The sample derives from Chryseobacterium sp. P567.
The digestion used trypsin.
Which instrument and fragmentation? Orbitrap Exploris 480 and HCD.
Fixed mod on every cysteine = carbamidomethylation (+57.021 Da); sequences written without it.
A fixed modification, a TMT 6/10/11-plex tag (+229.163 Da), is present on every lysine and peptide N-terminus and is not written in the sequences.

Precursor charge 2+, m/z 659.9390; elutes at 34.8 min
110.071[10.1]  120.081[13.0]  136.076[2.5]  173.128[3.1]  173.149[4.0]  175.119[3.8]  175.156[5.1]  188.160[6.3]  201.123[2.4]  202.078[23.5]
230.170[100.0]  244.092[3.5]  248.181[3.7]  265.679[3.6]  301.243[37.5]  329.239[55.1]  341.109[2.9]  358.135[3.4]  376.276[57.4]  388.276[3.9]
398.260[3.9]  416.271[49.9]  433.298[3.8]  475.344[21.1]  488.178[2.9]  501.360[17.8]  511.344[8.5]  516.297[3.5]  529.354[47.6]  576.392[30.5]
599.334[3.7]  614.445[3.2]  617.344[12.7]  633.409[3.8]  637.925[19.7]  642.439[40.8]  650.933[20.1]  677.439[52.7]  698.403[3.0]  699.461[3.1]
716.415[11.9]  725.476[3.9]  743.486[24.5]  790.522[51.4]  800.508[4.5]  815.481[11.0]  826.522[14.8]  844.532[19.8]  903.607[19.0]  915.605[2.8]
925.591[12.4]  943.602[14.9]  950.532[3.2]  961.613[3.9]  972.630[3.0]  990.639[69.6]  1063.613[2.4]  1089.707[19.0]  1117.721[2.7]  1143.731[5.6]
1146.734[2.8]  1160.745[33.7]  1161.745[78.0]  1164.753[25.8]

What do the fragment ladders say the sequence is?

The precursor at m/z 659.9390 with charge 2+ has a neutral mass of 1317.863 Da.

Series: y; read from: C-terminus; start: water plus a proton (19.018):
y1 376.276: +357.258 = K(+229.16)
y2 475.344: +99.068 = V
y3 576.392: +101.048 = T
y4 677.439: +101.047 = T
y5 790.522: +113.083 = L/I
y6 903.607: +113.085 = L/I
y7 990.639: +87.032 = S
Interval from the last y ion to the full peptide (MH+): 328.23 = V with the terminal +229.16

b series | from N-terminus | start H+ (1.007):
b1 329.239: +328.232 = V with the terminal +229.16
b2 416.271: +87.032 = S
b3 529.354: +113.083 = L/I
b4 642.439: +113.085 = L/I
b5 743.486: +101.047 = T
b6 844.532: +101.046 = T
b7 943.602: +99.070 = V
The last b ion falls 357.26 short of MH+ minus water, which corresponds to K(+229.16)

matched_peptide = VSILTTVK; calculated_mass = 1317.864 Da. The ladders do not distinguish L from I.

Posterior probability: 99%
Fragment annotation: 173.128: int. SI-28 | 201.123: int. SI | 230.170: cleaved tag | 301.243: a1 | 329.239: b1 | 376.276: y1 | 388.276: a2 | 398.260: b2-18 | 416.271: b2 | 475.344: y2 | 501.360: a3 | 511.344: b3-18 | 529.354: b3 | 576.392: y3 | 614.445: a4 | 642.439: b4 | 650.933: precursor-18^2+ | 677.439: y4 | 725.476: b5-18 | 743.486: b5 | 790.522: y5 | 826.522: b6-18 | 844.532: b6 | 903.607: y6 | 915.605: a7 | 925.591: b7-18 | 943.602: b7 | 972.630: y7-18 | 990.639: y7